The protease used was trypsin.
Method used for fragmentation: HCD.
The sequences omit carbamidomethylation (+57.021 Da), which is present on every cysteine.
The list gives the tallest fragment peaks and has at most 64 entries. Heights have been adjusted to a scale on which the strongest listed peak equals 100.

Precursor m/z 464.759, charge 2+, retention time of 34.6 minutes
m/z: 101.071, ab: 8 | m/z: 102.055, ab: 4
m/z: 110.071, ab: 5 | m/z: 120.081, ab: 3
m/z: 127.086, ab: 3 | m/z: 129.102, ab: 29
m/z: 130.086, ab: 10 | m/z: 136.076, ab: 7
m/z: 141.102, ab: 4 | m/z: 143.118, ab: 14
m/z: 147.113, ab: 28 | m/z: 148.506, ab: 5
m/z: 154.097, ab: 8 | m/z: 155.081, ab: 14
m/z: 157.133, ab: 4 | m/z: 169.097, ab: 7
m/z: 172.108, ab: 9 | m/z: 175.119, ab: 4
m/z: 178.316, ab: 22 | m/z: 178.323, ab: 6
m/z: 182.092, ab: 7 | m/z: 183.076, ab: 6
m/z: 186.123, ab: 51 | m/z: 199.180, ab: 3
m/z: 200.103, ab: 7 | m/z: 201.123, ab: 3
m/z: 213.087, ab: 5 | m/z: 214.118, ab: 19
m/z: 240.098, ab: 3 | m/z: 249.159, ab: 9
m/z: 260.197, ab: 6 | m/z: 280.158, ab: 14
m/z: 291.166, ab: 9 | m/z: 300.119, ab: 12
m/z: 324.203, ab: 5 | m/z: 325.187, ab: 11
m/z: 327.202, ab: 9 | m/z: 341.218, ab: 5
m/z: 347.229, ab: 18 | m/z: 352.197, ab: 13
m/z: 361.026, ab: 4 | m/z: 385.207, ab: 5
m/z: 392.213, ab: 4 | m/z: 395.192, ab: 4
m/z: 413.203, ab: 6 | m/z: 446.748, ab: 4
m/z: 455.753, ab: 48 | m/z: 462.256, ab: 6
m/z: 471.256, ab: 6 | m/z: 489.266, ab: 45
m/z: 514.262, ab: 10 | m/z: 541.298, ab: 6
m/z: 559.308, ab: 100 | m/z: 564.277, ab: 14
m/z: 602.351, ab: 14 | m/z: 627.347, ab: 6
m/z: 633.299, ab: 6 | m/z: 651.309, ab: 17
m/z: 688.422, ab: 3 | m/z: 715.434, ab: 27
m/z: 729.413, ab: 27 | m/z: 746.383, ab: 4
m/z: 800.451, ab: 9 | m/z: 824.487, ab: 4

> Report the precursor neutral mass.
Mass (neutral) 927.503 Da, computed as (m/z − 1.00728) × 2.

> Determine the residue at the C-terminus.
K, lysine.

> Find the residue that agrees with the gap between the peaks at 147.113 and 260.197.
Here the gap is 113.084, a match for leucine or isoleucine (L/I) with its residue mass of 113.084.

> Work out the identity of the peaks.
y1 at 147.11 | y2 at 260.20 | y3 at 347.23 | y4 at 462.26 | y5 at 559.31 | y5++ at 280.16 | y7 at 729.41 | y8 at 800.45 | b2 at 200.10 | y1-H2O at 129.10 | y1-NH3 at 130.09 | y5-H2O at 541.30 | y8-NH3++ at 392.21 | b2-H2O at 182.09 | b2-NH3 at 183.08 | b3-NH3 at 240.10 | b4-H2O at 352.20 | b6-H2O at 564.28 | b7-H2O at 651.31 | a1 at 101.07 | a2 at 172.11 | p-H2O++ at 455.75 | internal SI at 201.12 | internal PD at 213.09 | internal PDS at 300.12 | internal LPDS at 413.20

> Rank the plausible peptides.
* QAGLPDSIK, probability 99%

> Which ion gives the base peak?
The ion observed at m/z 559.308 is y5. It represents the last 5 residues (PDSIK), charge 1+.

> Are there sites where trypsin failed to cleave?
No site was missed.

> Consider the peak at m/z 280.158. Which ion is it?
m/z 280.158 is labelled y5++, which refers to the last 5 residues (PDSIK), charge 2+.